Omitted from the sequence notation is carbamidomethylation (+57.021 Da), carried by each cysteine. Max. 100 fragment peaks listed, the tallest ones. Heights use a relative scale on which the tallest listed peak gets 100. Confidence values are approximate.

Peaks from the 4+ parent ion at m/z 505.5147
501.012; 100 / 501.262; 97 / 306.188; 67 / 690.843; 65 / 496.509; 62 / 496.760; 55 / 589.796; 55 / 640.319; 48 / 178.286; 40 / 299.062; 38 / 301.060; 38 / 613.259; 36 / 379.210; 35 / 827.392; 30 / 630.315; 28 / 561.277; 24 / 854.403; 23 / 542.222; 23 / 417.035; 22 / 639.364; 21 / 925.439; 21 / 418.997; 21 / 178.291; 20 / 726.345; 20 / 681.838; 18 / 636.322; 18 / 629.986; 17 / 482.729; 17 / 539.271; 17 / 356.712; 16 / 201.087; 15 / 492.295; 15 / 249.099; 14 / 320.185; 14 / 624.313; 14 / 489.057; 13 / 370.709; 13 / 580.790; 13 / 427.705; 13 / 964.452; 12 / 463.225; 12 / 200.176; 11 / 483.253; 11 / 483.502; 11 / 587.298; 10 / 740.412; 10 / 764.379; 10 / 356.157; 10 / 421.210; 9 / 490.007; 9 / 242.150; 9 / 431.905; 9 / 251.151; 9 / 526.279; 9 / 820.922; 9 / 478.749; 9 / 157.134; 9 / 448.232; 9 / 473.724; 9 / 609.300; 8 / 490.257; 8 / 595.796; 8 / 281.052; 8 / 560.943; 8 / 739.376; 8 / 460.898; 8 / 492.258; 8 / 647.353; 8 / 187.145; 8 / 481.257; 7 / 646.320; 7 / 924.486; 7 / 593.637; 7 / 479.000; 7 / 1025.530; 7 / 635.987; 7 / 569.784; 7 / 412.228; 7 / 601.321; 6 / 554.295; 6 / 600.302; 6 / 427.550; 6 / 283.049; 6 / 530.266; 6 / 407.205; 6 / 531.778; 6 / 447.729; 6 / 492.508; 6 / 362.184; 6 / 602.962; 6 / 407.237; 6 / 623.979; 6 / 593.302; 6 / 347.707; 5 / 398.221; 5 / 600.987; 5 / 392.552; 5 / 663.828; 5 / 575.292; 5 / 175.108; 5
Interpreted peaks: 356.157 = y3 +HEA | 542.222 = y5 +GE | 613.259 = y6 +A | 726.345 = y7 +L | 827.392 = y8 +T | 964.452 = y9 +H | 482.729 = y9 2+ | 539.271 = y10 2+ +L | 589.796 = y11 2+ +T | 640.319 = y12 2+ +T | 690.843 = y13 2+ +T | 460.898 = y13 3+ | 764.379 = y14 2+ +F | 820.922 = y15 2+ +L | 593.302 = y16 3+ +H | 635.987 = y17 3+ +Q | 242.150 = b2 +LQ | 379.210 = b3 +H | 492.295 = b4 +L | 639.364 = b5 +F | 320.185 = b5 2+ | 740.412 = b6 +T | 370.709 = b6 2+ | 398.221 = b10 3+ | 647.353 = b11 2+ +T | 431.905 = b11 3+ | 600.987 = b16 3+ | 201.087 = y2-H2O | 473.724 = y9-H2O 2+ | 530.266 = y10-H2O 2+ | 580.790 = y11-H2O 2+ | 681.838 = y13-H2O 2+ | 362.184 = b3-NH3 | 412.228 = b7-H2O 2+ | 501.012 = p-H2O 4+ | 501.262 = p-NH3 4+ | 251.151 = int. HL | 526.279 = int. QHLF | 593.637 = y16 3+ 13C | 601.321 = b16 3+ 13C
Candidates:
1) LQHLFTTTLHTLAGEHEA: almost certain, 99%
Modified residues: none; Chemical formula: C90H139N25O28; Precursor error: +3.7 ppm; Cleavages seen: 15 of 17; Protein match: Nuclease SbcCD subunit D (sbcD, P0AG77); Location: 383-400; Residues whose order the peaks leave open: G14-E15, E17-A18

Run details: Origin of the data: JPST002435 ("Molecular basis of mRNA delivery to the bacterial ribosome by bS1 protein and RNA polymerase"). The specimen is from Escherichia coli. Experimental condition: fraction: peptide SEC fraction 8. Digest: trypsin. Tandem mass spectra were obtained on Orbitrap Fusion Lumos by means of HCD fragmentation.